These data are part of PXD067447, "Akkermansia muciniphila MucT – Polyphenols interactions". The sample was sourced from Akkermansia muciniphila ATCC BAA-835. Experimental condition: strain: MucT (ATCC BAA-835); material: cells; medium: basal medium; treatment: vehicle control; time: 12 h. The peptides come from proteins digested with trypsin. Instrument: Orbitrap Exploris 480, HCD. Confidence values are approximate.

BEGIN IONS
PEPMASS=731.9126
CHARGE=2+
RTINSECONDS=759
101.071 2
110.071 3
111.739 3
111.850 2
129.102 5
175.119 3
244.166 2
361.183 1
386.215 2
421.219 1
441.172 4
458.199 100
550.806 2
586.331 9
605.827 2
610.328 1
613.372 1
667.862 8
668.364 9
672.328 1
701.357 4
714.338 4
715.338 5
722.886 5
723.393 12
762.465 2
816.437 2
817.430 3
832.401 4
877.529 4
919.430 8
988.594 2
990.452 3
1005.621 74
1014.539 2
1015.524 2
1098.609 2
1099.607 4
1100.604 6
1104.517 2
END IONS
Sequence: REGDPPRLIANPK, probability 0.60 or anything else, probability 0.40
Ion assignments: {"y1-H2O": 129.10, "y2": 244.17, "b4-NH3": 441.17, "b4": 458.20, "b11++": 610.33, "precursor-NH3++": 723.39, "y9-NH3": 988.59, "y9": 1005.62}